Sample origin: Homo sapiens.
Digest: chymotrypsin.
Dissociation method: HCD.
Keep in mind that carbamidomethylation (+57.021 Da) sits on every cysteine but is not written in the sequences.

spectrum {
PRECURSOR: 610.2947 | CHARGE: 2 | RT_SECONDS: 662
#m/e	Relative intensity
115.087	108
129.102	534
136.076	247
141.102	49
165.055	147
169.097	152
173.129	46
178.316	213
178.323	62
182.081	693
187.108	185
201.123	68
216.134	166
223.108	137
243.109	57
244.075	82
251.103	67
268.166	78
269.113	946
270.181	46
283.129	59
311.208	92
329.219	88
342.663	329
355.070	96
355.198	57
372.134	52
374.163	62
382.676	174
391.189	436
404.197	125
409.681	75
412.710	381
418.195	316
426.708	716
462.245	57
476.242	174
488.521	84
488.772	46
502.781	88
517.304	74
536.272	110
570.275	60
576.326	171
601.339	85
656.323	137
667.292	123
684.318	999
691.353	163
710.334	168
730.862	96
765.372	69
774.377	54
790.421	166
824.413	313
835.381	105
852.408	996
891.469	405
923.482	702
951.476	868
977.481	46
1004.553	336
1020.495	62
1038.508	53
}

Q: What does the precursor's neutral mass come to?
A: Neutral mass: 1218.575 Da; formula: (m/z − 1.00728) × 2.

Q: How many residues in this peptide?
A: Residue count: 11.

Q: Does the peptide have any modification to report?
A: None.

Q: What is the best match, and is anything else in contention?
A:
#1 NQNRGNPAVSY (confident)

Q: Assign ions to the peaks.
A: 136.076 Imm-Y | 141.102 int(PA-CO) | 169.097 int(PA) | 182.081 y1 | 187.108 int(VS) | 243.109 b2 | 251.103 y2-H2O | 268.166 int(PAV) | 269.113 y2 | 342.663 b6²⁺ | 355.198 int(PAVS) | 382.676 b7-NH3²⁺ | 391.189 b7²⁺ | 418.195 b8-NH3²⁺ | 426.708 b8²⁺ | 476.242 b9²⁺ | 536.272 y5 | 570.275 b5 | 656.323 a6 | 667.292 b6-NH3 | 684.318 b6 | 824.413 a8 | 835.381 b8-NH3 | 852.408 b8 | 923.482 a9 | 951.476 b9 | 977.481 y9 | 1020.495 b10-H2O | 1038.508 b10

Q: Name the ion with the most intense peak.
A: The ion at m/z 684.318 is b6, corresponding to the first 6 residues (NQNRGN), charge 1+.

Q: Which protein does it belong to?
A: IgGFc-binding protein (FCGBP, Q9Y6R7), residues 1721 to 1731.

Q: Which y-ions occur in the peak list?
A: y1, y2, y5 and y9.

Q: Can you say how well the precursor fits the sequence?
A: Theory gives m/z 610.2944; the error is then +0.6 ppm.